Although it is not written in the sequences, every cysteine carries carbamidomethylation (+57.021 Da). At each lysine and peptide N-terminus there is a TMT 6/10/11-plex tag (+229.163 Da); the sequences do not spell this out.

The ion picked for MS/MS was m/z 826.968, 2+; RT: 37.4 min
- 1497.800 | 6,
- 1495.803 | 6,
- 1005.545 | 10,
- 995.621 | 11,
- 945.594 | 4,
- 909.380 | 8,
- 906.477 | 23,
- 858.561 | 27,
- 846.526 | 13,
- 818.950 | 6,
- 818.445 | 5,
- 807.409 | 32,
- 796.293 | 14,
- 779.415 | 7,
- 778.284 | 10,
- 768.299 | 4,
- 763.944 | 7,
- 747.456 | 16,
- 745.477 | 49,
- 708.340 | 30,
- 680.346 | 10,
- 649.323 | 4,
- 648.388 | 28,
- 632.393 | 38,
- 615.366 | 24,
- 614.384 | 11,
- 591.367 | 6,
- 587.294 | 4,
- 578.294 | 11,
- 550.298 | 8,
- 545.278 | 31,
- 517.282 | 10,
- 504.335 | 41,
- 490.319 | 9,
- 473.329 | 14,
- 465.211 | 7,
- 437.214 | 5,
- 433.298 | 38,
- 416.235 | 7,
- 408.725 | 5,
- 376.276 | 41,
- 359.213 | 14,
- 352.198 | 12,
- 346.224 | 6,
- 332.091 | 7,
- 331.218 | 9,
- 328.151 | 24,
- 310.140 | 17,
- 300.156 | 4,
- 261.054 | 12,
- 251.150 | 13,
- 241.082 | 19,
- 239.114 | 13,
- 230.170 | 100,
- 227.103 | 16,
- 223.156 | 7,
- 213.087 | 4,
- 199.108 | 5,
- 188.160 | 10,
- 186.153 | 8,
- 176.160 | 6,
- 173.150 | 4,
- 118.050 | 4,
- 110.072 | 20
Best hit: EGEYVVVGTNK (confidence 99%)
Formula: C68[13C]8H123N15[15N]2O23
Calculated monoisotopic mass: 1651.9187 Da
Backbone bonds with an ion: 10 of 10
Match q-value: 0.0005
Annotation: y1 = 376.276, y2 = 490.319, y3 = 591.367, y4 = 648.388, y5 = 747.456, y6 = 846.526, y7 = 945.594, b1 = 359.213, b2 = 416.235, b3 = 545.278, b4 = 708.340, b5 = 807.409, b6 = 906.477, b7 = 1005.545, a1 = 331.218, a3 = 517.282, a4 = 680.346, a5 = 779.415, intact tag = 230.170

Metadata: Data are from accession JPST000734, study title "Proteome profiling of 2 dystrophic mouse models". Source species: Mus musculus. Sample details: strain: C57BL/6 background; material: tibialis anterior muscle; health: mixed: healthy and Duchenne muscular dystrophy models; multiplexed genotypes: wild type, mdx, mdx52 (3 mice each); fraction: IEF fraction 47. The digesting enzyme was trypsin. Recorded with HCD fragmentation (instrument: Q Exactive).